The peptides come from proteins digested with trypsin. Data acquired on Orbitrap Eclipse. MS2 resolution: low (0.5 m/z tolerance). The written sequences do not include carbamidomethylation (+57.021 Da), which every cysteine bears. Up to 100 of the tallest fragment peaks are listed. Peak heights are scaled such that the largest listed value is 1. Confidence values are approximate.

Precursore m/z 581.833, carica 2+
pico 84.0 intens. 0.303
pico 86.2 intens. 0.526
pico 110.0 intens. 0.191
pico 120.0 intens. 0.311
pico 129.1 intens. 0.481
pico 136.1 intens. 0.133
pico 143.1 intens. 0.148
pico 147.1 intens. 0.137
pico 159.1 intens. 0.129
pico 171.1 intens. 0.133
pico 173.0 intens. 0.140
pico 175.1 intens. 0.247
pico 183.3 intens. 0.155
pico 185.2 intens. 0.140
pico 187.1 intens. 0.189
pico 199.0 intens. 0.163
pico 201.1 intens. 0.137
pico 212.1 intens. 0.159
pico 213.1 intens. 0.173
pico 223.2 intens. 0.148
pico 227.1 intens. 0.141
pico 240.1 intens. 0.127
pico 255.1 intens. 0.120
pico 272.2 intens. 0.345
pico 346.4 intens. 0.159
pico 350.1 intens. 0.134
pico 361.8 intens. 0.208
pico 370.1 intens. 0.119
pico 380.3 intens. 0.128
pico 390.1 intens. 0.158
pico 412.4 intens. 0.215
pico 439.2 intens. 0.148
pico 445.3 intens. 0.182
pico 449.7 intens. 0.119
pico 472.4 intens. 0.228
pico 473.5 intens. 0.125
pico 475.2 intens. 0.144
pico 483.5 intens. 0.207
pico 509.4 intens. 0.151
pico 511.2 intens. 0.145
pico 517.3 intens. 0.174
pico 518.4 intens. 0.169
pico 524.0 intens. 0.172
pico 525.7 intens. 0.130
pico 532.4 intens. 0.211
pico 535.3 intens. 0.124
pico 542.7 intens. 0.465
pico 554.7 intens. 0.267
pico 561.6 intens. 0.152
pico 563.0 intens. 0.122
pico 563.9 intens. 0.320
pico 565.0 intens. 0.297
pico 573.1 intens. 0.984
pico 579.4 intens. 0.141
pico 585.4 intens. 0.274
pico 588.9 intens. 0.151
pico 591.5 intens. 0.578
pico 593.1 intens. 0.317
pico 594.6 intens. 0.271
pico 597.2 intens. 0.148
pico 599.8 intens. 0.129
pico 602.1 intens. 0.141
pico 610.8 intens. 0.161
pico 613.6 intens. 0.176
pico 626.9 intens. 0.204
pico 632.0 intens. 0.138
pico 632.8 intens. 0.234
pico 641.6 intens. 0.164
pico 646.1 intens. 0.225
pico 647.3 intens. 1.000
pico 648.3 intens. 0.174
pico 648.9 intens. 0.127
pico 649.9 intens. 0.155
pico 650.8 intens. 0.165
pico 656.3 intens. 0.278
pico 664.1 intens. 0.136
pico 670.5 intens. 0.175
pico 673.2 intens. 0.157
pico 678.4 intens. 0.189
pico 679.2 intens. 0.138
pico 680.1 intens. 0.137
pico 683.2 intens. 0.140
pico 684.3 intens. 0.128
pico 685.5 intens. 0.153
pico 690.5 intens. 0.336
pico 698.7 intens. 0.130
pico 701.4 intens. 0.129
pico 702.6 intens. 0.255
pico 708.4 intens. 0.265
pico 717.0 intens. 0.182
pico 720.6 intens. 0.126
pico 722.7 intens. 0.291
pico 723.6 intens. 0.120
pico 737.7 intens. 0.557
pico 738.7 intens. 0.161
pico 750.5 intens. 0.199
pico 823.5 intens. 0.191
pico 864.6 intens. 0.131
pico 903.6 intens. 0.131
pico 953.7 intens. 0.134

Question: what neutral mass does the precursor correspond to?
Evaluating 2 × (m/z − 1.00728) gives 1161.651 Da.

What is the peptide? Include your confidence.
EPITHLSLPR
Certainty: secure, 99%

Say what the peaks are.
{"imm L/I": 86.2, "imm H": 110.0, "y1": 175.1, "a2": 199.0, "b2": 227.1, "y2-NH3": 255.1, "y2": 272.2, "y7²⁺": 412.4, "y4": 472.4, "prec-H2O²⁺": 573.1, "y5": 585.4, "y7": 823.5}